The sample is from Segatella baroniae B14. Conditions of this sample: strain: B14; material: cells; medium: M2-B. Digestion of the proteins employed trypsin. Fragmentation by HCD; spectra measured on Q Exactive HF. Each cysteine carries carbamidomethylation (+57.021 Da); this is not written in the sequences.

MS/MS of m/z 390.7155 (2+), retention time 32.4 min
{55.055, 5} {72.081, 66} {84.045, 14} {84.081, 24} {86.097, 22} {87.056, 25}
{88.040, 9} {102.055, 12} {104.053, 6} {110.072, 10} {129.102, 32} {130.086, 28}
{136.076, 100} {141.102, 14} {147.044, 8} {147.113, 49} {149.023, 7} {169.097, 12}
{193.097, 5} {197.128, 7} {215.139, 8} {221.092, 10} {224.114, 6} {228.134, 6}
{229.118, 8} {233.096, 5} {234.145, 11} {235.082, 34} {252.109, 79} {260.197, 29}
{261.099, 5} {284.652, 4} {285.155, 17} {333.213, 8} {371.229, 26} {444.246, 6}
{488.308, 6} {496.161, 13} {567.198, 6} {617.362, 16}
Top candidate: YGVQVSK
Match confidence: secure, 99%
PTMs: none; Theoretical neutral mass: 779.4178 Da; Precursor error: -1.7 ppm; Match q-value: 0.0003; Protein match: Flavodoxin (fprA, D8DST4); Organism: Segatella baroniae; Precursor neutral mass: 779.416 Da; Residues the ladder does not order: V3-Q4
Peak identities: 72.081 is imm. V | 84.045 is imm. Q-NH3 | 84.081 is imm. K-NH3 | 129.102 is y1-H2O | 130.086 is y1-NH3 | 136.076 is imm. Y | 147.113 is y1 | 193.097 is a2 | 221.092 is b2 | 234.145 is y2 | 285.155 is int GVQ | 333.213 is y3 | 444.246 is y4-NH3 | 617.362 is y6